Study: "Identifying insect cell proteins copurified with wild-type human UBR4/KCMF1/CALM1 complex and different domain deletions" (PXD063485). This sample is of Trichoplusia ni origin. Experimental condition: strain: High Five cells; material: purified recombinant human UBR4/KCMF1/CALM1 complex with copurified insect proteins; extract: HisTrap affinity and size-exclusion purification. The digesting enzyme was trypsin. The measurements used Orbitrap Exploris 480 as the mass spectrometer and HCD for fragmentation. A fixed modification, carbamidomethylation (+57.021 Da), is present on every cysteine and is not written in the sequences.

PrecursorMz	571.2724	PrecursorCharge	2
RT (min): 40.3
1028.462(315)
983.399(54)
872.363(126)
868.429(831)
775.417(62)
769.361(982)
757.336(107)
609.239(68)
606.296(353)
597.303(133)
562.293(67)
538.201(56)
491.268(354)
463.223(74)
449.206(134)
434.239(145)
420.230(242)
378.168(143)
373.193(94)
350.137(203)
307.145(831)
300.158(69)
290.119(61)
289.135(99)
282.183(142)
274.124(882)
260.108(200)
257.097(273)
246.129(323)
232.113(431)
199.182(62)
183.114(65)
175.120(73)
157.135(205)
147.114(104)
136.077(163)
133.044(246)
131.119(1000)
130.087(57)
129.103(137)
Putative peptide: LCVYDALCK
Estimated probability: 99%
Modifications: only the fixed ones
Molecular formula: C49H80N12O15S2
Intensity explained: 74%
Bond coverage: 8 of 8
Protein: TD and POZ domain-containing protein 5-like (LOC113494595, A0A7E5VKI1)
Species: Trichoplusia ni
Measured neutral mass: 1140.530 Da
Interpreted peaks: 129.103 [y1-H2O]; 130.087 [y1-NH3]; 133.044 [imm C(cam)]; 136.077 [imm Y]; 147.114 [y1]; 232.113 [int. CV-CO]; 246.129 [a2]; 260.108 [int. CV]; 274.124 [b2]; 289.135 [y2-H2O]; 290.119 [y2-NH3]; 300.158 [int. DAL]; 307.145 [y2]; 350.137 [int. YDA]; 373.193 [b3]; 378.168 [int. VYD]; 420.230 [y3]; 449.206 [int. VYDA]; 463.223 [int. YDAL]; 491.268 [y4]; 538.201 [int. CVYD]; 606.296 [y5]; 769.361 [y6]; 868.429 [y7]; 1028.462 [y8]